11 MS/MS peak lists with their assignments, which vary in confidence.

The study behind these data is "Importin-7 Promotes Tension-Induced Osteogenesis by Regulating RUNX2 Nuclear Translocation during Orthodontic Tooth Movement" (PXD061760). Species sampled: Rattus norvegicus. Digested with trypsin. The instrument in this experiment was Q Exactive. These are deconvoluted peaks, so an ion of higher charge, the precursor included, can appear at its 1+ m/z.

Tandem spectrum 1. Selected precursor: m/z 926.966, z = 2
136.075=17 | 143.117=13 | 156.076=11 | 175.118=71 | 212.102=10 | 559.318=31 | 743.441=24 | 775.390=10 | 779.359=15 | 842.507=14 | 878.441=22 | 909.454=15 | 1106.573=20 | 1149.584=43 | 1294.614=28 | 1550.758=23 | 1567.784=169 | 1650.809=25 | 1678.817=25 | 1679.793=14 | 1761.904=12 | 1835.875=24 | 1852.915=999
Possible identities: none found

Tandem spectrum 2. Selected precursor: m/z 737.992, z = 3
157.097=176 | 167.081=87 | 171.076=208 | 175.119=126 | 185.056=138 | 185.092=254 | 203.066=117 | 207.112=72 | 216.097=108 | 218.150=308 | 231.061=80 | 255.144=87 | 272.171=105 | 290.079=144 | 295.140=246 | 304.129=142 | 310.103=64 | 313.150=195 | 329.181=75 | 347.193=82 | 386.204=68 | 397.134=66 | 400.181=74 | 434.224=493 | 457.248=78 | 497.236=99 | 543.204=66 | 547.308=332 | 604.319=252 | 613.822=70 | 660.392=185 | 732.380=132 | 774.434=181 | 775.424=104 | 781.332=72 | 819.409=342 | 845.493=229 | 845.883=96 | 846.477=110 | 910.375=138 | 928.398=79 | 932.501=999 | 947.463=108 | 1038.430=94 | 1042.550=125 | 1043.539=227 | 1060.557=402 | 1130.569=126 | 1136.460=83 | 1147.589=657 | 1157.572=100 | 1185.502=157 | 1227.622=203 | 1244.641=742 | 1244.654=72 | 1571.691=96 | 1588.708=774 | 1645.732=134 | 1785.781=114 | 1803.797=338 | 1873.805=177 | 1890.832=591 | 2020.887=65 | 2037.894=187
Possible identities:
  SPGARC[Carbamidomethyl]YGFVTM[Oxidation]SMSDEATK isolated at M+1 20%
  SPGARC[Carbamidomethyl]YGFVTMSM[Oxidation]SDEATK isolated at M+1 5%
Peak labels (top candidate): 185.092 b2 | 295.140 b4-H2O | 313.150 b4 | 157.097 a2 | 167.081 b2-H2O | 781.332 y7

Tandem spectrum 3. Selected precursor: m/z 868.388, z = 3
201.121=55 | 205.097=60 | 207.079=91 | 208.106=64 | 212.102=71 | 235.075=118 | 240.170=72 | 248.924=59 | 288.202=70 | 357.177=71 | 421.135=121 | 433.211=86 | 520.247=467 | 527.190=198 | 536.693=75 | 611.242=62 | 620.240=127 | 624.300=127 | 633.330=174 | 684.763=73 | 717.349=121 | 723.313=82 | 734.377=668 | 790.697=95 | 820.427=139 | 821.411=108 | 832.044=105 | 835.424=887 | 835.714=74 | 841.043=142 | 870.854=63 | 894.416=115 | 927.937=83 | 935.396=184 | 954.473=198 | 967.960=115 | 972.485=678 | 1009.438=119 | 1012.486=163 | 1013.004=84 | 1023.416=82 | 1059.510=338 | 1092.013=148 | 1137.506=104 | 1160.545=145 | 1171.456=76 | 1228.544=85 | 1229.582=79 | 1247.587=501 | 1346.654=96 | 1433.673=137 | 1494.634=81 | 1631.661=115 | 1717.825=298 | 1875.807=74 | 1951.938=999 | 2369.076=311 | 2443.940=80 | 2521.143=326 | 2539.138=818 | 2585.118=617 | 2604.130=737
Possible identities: none found

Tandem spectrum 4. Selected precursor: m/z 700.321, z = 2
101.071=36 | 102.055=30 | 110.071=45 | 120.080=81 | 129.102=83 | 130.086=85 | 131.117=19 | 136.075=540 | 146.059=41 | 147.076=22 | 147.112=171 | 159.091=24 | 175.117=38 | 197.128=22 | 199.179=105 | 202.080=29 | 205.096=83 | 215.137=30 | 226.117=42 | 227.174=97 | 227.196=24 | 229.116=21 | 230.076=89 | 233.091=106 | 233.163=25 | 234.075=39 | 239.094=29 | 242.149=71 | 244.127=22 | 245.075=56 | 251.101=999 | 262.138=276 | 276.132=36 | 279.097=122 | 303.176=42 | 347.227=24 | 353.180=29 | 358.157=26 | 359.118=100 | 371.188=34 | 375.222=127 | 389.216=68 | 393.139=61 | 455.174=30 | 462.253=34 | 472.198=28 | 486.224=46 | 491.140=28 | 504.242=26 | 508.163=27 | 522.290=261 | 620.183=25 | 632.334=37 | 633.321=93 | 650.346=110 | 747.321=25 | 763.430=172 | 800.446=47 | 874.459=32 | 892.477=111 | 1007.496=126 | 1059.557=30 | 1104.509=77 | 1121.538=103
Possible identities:
  N[Deamidated]YNDELQFLDK 98%
Modifications: deamidation on N1
Calculated mass: 1398.6303 Da
Intensity explained: 81%
Protein match: RNA-splicing ligase RtcB homolog (Rtcb, Q6AYT3)
Species: Rattus norvegicus
Peak labels: 251.101 a2 | 136.075 Imm-Y | 262.138 y2 | 522.290 y4 | 763.430 y6 | 147.112 y1 | 375.222 y3 | 1007.496 y8 | 279.097 b2 | 892.477 y7 | 650.346 y5 | 1121.538 y9 | 359.118 internal-NDE | 633.321 y5-NH3 | 230.076 internal-ND | 130.086 y1-NH3 | 129.102 y1-H2O | 120.080 Imm-F | 1104.509 y9-NH3 | 242.149 internal-LQ | 389.216 internal-LQF | 393.139 b3 | 245.075 internal-DE | 632.334 y5-H2O | 101.071 Imm-Q | 276.132 internal-QF | 371.188 internal-ELQ | 874.459 y7-H2O | 102.055 Imm-E | 202.080 internal-ND-CO | 353.180 internal-ELQ-H2O | 472.198 internal-NDEL | 491.140 b4-NH3 | 508.163 b4 | 504.242 internal-QFLD | 358.157 internal-DEL | 620.183 b5-NH3 | 244.127 y2-H2O | 229.116 internal-LD

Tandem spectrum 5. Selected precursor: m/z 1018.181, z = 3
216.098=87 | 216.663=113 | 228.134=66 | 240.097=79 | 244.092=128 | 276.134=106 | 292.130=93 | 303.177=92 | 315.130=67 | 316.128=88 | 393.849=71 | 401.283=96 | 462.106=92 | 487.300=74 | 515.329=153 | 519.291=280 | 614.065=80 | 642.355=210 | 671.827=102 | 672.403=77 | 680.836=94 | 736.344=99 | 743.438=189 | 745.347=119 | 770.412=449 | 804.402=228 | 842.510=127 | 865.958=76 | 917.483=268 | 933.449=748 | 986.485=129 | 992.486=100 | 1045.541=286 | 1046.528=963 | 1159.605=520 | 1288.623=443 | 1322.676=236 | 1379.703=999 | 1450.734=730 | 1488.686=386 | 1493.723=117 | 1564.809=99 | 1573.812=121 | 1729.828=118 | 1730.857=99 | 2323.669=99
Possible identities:
  RLESGVQFQNEAEIAGYILEC[Carbamidomethyl]ENLLR isolated at M+1 99%
Modifications: carbamidomethylation on C21
Calculated mass: 3050.5131 Da
Intensity explained: 71%
Protein match: Dystonin (Dst, A0A8I5ZQD4)
Species: Rattus norvegicus
Peak labels: 1379.703 y11 | 1046.528 y8 | 933.449 y7 | 1450.734 y12 | 770.412 b7 | 1288.623 b11 | 1488.686 b13 | 1045.541 b9 | 917.483 b8 | 1322.676 y10 | 804.402 y6 | 642.355 b6 | 515.329 y4 | 244.092 internal-NE | 1729.828 b16 | 276.134 internal-QF | 671.827 b12-NH3^2 | 736.344 b13-NH3^2 | 401.283 y3 | 292.130 internal-AGY | 216.098 internal-NE-CO | 315.130 internal-NEA | 228.134 internal-VQ

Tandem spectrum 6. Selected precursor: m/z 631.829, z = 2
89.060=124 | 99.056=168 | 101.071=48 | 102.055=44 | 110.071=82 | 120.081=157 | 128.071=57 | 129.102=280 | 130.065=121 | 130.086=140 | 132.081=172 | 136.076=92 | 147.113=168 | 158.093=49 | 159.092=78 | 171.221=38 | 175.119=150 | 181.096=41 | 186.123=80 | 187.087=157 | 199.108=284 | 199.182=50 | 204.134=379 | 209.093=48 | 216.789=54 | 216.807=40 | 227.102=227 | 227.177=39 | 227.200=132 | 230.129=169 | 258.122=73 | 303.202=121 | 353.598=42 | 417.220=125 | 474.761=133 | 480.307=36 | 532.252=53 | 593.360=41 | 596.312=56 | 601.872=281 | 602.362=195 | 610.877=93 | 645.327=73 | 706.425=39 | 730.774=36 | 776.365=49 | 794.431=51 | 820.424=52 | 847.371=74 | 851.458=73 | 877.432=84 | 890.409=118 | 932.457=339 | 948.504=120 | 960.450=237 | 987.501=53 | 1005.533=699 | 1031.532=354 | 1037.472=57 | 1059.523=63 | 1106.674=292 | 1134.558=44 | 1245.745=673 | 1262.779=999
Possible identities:
  AWGPGLEGGIVGK, carrying a sodium ion in place of a proton (+21.982 Da) at an undetermined site 90%
Protein match: Filamin A (Flna, A0A8I5ZV49)
Species: Rattus norvegicus
Peak labels: 1005.533 y11 | 204.134 y2 | 1031.532 a11 | 932.457 a10 | 129.102 y1-H2O | 960.450 b10 | 230.129 a2 | 147.113 y1 | 130.086 y1-NH3 | 474.761 y10^2 | 303.202 y3 | 948.504 y10 | 186.123 y2-H2O | 159.092 Imm-W | 847.371 b9 | 851.458 y9 | 258.122 b2 | 1059.523 b11 | 596.312 y12^2 | 794.431 y8

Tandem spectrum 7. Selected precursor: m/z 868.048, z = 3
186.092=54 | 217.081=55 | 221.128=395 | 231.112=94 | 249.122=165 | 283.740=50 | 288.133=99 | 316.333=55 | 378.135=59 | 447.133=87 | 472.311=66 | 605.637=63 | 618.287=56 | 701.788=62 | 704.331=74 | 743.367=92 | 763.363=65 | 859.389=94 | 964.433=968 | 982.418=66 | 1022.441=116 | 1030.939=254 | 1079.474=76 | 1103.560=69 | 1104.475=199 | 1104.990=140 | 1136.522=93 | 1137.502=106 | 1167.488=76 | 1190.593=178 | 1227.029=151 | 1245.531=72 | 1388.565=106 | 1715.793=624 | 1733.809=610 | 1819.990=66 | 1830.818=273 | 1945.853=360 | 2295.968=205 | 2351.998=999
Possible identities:
  FTGSFDDDTELHRDPYGEEVDR isolated at M+2 99%
Modifications: none
Calculated mass: 2599.1099 Da
Intensity explained: 70%
Peak labels: 2351.998 y20 | 964.433 y8 | 1715.793 y14 | 221.128 a2 | 1945.853 y16 | 1830.818 y15 | 1030.939 y17^2 | 1104.475 y18^2 | 249.122 b2 | 1227.029 y21^2 | 1022.441 y17-NH3^2 | 288.133 b3-H2O | 231.112 b2-H2O | 743.367 y12^2 | 447.133 internal-DDDT | 1167.488 y20-H2O^2 | 1079.474 y9 | 704.331 y6 | 618.287 y10^2 | 217.081 internal-DT

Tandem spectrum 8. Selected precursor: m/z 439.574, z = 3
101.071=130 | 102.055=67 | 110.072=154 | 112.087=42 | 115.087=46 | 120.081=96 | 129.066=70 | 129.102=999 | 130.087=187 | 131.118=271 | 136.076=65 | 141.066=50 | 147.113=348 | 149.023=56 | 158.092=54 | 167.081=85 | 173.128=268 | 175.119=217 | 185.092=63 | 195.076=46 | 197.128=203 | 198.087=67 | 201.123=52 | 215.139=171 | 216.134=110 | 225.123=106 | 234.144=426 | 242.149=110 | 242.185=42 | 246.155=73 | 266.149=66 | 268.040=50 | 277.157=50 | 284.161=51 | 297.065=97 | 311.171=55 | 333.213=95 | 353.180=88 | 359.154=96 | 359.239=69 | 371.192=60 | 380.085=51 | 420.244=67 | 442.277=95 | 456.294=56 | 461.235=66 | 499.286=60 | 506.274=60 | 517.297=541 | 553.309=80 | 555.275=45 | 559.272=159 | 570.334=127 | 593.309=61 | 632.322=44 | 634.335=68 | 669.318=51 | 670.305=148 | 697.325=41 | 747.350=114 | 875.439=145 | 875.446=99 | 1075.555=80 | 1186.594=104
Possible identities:
  IQSLKDDPSVSK 99%
Modifications: none
Calculated mass: 1315.6983 Da
Intensity explained: 51%
Protein match: Immunoglobulin G-binding protein A (spa, P38507)
Species: Staphylococcus aureus
Peak labels: 129.102 y1-H2O | 517.297 y5 | 234.144 y2 | 147.113 y1 | 130.087 y1-NH3 | 101.071 Imm-Q | 747.350 y7 | 242.149 b2 | 216.134 y2-H2O | 225.123 b2-NH3 | 1186.594 y11-NH3 | 875.446 y8 | 359.154 internal-KDD | 333.213 y3 | 1075.555 y10 | 420.244 y4 | 266.149 internal-PSV-H2O | 593.309 y11-H2O^2 | 371.192 internal-PSVS | 499.286 y5-H2O | 311.171 b3-H2O | 284.161 internal-PSV | 632.322 y6

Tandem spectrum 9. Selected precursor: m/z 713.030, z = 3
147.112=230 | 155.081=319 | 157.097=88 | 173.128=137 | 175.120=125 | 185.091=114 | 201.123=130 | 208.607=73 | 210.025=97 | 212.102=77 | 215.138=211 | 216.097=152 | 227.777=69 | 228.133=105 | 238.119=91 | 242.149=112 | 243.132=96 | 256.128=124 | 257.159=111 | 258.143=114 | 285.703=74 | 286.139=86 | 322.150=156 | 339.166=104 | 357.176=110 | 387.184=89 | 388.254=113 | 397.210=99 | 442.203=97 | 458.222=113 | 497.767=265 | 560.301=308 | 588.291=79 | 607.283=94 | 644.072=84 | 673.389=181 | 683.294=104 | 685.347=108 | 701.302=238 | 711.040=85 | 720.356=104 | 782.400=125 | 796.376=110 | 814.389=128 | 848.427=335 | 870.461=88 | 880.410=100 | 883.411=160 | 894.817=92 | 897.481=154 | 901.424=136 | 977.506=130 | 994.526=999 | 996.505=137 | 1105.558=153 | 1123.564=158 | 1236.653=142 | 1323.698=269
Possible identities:
  PGTTESGALSLEPSHIGDLQK 99%
Modifications: none
Calculated mass: 2136.0699 Da
Intensity explained: 77%
Protein match: Nuclear FMR1 interacting protein 2 (Nufip2, D3ZC82)
Species: Rattus norvegicus
Peak labels: 994.526 y9 | 155.081 b2 | 560.301 y5 | 1323.698 y12 | 497.767 y9^2 | 701.302 b8 | 147.112 y1 | 215.138 internal-LE-CO | 673.389 y6 | 883.411 b10-H2O | 1123.564 y10 | 322.150 internal-PSH | 897.481 y8 | 1105.558 y10-H2O | 216.097 internal-SGA | 1236.653 y11 | 996.505 b11-H2O | 173.128 internal-LS-CO | 901.424 b10 | 201.123 internal-LS | 977.506 y9-NH3 | 814.389 b9 | 256.128 b3 | 258.143 y2-NH3 | 185.091 internal-PS | 388.254 y3 | 242.149 internal-LQ | 257.159 y2-H2O | 796.376 b9-H2O | 357.176 b4 | 228.133 a3 | 683.294 b8-H2O | 339.166 b4-H2O | 397.210 y7-NH3^2 | 243.132 internal-LE | 607.283 internal-PSHIGD | 238.119 b3-H2O | 157.097 internal-PS-CO | 286.139 internal-IGD

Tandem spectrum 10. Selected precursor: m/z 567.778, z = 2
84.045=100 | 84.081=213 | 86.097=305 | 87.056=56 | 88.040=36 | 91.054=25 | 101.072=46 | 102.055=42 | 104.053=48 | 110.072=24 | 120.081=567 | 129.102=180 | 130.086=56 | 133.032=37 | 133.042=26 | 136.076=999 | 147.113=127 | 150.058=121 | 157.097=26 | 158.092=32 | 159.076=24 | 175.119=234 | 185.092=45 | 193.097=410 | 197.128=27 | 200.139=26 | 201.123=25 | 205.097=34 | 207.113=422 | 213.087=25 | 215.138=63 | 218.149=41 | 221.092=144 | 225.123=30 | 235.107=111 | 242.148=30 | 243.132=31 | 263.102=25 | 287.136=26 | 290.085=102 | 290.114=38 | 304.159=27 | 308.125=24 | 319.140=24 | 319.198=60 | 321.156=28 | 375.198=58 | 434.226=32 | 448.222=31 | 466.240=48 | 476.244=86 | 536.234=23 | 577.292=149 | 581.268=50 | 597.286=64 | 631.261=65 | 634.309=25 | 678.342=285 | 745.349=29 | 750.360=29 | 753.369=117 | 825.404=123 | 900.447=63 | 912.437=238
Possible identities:
  AYFGVYDTAK 99%
Modifications: none
Calculated mass: 1133.5393 Da
Intensity explained: 52%
Protein match: ADP/ATP translocase 1 (Slc25a4, Q05962)
Species: Rattus norvegicus
Peak labels: 136.076 Imm-Y | 120.081 Imm-F | 207.113 a2 | 678.342 y6-H2O | 84.081 Imm-K-NH3 | 129.102 y1-H2O | 147.113 y1 | 753.369 y7 | 235.107 b2 | 597.286 y5 | 900.447 y8 | 319.198 y3 | 130.086 y1-NH3 | 218.149 y2 | 88.040 Imm-D | 205.097 internal-FG | 434.226 y4 | 157.097 internal-GV | 200.139 y2-H2O | 201.123 y2-NH3

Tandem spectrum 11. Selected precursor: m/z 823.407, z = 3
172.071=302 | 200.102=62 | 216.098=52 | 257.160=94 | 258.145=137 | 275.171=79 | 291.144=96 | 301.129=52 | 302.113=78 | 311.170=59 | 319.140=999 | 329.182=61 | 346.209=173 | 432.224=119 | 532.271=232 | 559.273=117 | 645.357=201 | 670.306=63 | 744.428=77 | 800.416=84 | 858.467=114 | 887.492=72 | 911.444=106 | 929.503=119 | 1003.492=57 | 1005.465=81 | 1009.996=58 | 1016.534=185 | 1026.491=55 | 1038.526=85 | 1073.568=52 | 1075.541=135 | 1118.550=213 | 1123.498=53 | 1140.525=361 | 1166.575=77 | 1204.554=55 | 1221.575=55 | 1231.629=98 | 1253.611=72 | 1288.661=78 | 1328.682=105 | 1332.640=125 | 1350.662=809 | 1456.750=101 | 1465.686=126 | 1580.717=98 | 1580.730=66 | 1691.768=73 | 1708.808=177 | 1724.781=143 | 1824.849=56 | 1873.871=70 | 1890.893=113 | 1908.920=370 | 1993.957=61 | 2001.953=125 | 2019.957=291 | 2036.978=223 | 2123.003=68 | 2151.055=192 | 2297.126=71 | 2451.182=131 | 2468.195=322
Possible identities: no reliable match